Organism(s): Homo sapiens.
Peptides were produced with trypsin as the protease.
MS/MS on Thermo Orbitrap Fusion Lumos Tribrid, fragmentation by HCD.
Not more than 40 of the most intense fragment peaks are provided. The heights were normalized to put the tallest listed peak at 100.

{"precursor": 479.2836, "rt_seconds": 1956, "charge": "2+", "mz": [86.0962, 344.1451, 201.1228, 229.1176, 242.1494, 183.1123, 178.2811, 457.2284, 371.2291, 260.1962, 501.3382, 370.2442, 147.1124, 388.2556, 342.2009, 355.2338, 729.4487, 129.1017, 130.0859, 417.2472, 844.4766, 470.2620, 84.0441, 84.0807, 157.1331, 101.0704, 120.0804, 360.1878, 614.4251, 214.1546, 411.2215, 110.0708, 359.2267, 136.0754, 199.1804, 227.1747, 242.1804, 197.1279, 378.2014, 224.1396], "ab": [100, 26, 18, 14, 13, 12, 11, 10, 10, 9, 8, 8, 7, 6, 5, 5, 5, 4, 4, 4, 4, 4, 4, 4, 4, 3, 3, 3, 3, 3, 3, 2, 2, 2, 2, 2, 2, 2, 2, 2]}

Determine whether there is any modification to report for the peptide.
No, none.

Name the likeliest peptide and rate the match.
LDDLLQLK - 0.99

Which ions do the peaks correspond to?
[(147.1124, "y1"), (260.1962, "y2"), (388.2556, "y3"), (501.3382, "y4"), (614.4251, "y5"), (729.4487, "y6"), (844.4766, "y7"), (229.1176, "b2"), (344.1451, "b3"), (457.2284, "b4"), (129.1017, "y1-H2O"), (130.0859, "y1-NH3"), (370.2442, "y3-H2O"), (371.2291, "y3-NH3"), (201.1228, "a2"), (199.1804, "int(LL-CO)"), (214.1546, "int(LQ-CO)"), (227.1747, "int(LL)"), (242.1494, "int(LQ)"), (342.2009, "int(DLL)"), (355.2338, "int(LLQ)"), (470.2620, "int(DLLQ)"), (84.0441, "imm Q-NH3"), (84.0807, "imm K-NH3"), (86.0962, "imm L/I"), (101.0704, "imm Q")]

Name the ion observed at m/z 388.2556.
m/z 388.2556 corresponds to y3, i.e. the last 3 residues (QLK), charge 1+.

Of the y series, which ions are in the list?
y1, y2, y3, y4, y5, y6 and y7.

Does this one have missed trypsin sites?
No, none.